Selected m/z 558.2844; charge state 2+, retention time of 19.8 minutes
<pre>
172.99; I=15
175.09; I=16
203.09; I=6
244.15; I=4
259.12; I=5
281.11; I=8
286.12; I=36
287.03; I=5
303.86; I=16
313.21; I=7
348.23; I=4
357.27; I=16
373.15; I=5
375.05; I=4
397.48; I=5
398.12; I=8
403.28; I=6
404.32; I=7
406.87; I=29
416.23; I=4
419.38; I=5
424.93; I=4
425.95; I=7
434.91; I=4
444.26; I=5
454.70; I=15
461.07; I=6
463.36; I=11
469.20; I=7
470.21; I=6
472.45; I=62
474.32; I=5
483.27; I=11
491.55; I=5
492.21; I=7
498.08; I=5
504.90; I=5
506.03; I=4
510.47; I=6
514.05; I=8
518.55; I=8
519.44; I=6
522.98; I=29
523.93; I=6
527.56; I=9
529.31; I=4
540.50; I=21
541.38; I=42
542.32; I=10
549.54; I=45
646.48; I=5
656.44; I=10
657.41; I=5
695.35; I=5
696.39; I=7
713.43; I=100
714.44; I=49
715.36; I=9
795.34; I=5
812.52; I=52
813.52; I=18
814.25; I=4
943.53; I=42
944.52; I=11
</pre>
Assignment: ATMVGDHTKR, confident
Modifications: none; Chemical formula: C45H78N16O15S; Precursor mass error: -1.0 ppm; Cleavages seen: 8 of 9; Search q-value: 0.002; Observed mass: 1114.554 Da
Annotated peaks: 713.43 y6+ | 472.45 y8++ | 812.52 y7+ | 714.44 y6+ isotope | 549.54 p-H2O++ | 541.38 y4+ | 943.53 y8+ | 286.12 b3-H2O+ | 522.98 y9++ | 406.87 y7++ | 813.52 y7+ isotope | 175.09 y1+ | 357.27 y6++ | 944.52 y8+ isotope | 656.44 y5+ | 542.32 y4+ isotope | 514.05 y9-H2O++ | 404.32 y3+ | 696.39 y6-NH3+ | 403.28 b4+ | 657.41 y5+ isotope

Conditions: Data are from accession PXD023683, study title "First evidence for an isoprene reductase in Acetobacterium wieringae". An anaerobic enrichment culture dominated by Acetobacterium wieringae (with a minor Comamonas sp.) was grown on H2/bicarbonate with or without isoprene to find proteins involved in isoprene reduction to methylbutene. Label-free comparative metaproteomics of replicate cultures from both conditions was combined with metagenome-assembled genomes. The sample was digested using trypsin. Peptides were fragmented with HCD and the spectra were recorded on Orbitrap Fusion Lumos. Expect fragment mass errors of up to 0.5 m/z.